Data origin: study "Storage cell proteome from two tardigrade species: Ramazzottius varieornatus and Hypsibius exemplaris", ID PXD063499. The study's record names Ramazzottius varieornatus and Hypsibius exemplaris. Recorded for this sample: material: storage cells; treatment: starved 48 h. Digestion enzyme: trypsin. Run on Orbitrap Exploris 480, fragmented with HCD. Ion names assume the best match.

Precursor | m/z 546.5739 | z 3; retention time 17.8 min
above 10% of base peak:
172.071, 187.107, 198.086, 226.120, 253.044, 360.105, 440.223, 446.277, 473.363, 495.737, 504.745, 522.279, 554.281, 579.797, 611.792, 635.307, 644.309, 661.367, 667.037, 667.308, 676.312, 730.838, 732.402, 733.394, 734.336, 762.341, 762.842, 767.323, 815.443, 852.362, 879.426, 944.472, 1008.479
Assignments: y4 (446.277), y6 (661.367), y7 (732.402), y8 (879.426), y8^2+ (440.223), y9 (1008.479), y9^2+ (504.745), y10^2+ (554.281), y11^2+ (611.792), y12^2+ (676.312), y14^2+ (762.341), b2 (172.071), y8-CH4SO (815.443), y9-H2O^2+ (495.737), y10-CH4SO^2+ (522.279), y11-CH4SO^2+ (579.797), y12-H2O^2+ (667.308), internal DED (360.105), y14^2+ isotope (762.842)
Candidate: NGDEDVEM(+15.99)ASQGNKK
Reliability: firm
Alternative assignments: none close
Modified residues: oxidation on M8
Formula: C63H104N20O29S
Error: -0.0 ppm
Matched intensity: 71%
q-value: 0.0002
Protein match: Hemerythrin-like domain-containing protein (RvY_17842-1, A0A1D1W3T7)
Taxon: Ramazzottius varieornatus
Residues the ladder does not order: S10-Q11, G12-K15